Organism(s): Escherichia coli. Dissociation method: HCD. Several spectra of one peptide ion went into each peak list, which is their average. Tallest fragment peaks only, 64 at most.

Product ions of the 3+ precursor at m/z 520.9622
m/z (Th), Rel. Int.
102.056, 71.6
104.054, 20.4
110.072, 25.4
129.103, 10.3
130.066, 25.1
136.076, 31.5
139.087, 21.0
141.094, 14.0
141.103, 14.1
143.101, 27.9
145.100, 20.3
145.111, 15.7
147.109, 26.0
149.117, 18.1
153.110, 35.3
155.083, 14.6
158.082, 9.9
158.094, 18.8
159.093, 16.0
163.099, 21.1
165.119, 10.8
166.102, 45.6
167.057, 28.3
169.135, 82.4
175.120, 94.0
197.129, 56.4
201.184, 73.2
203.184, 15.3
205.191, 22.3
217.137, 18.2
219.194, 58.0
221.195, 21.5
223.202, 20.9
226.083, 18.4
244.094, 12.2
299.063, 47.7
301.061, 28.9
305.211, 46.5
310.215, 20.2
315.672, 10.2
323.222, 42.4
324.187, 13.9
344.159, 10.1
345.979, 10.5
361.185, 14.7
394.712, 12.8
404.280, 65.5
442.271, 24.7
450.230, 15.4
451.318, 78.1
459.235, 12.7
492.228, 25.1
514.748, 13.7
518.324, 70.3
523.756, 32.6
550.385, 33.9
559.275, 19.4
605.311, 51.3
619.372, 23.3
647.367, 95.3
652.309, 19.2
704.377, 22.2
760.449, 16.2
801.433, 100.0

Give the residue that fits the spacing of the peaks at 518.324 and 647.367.
The spacing of 129.043 matches glutamate (E), whose residue mass is 129.043.

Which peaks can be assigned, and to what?
y1 175.120
y3 361.185
y4 492.228
y5 605.311
y6 704.377
y7 801.433
b1 404.280
b2 518.324
b3 647.367
b4 760.449
y1-NH3 158.094
y3-NH3 344.159
a3 619.372
int LPV 310.215
immonium E 102.056
immonium M 104.054
cleaved tag 305.211

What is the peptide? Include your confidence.
* [iTRAQ8plex]-VNELPVLMGER (0.99)

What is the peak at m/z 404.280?
The signal at m/z 404.280 corresponds to b1, namely the first residue (V), charge 1+.

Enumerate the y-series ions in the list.
y1, y3, y4, y5, y6 and y7.

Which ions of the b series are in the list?
b1, b2, b3 and b4.